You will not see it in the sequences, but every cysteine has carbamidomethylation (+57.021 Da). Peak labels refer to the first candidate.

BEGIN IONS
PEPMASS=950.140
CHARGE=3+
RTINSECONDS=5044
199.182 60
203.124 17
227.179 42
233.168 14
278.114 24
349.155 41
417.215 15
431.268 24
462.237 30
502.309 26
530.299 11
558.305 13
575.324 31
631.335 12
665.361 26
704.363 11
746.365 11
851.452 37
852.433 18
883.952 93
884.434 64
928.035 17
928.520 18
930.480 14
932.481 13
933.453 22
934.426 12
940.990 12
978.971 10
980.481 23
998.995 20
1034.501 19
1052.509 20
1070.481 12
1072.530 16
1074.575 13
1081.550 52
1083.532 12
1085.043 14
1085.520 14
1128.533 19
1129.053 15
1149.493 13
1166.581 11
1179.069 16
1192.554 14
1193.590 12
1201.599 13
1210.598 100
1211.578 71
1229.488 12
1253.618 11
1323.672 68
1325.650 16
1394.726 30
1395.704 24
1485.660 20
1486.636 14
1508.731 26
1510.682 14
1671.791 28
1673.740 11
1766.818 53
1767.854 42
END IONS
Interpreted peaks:
ion	m/z
y5+	631.335
y6+	746.365
y8+	930.480
y11+	1201.599
y16+	1766.818
y17++	933.453
y18++	998.995
y19++	1034.501
y20++	1085.043
y21++	1128.533
y22++	1179.069
b15+	1510.682
Proposed peptide: VSASFTSTAMVPETTHEAAAIDEDVLR
Posterior probability: 0.90
Theoretical neutral mass: 2847.3597 Da
Intensity explained: 14%
Species: Homo sapiens
Measured neutral mass: 2847.398 Da

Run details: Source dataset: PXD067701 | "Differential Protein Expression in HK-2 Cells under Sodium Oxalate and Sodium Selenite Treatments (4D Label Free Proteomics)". The biological source of the sample is Homo sapiens. Experimental condition: strain: HK-2; material: cells. The enzyme used for digestion was trypsin. Data were collected with HCD fragmentation on Q Exactive.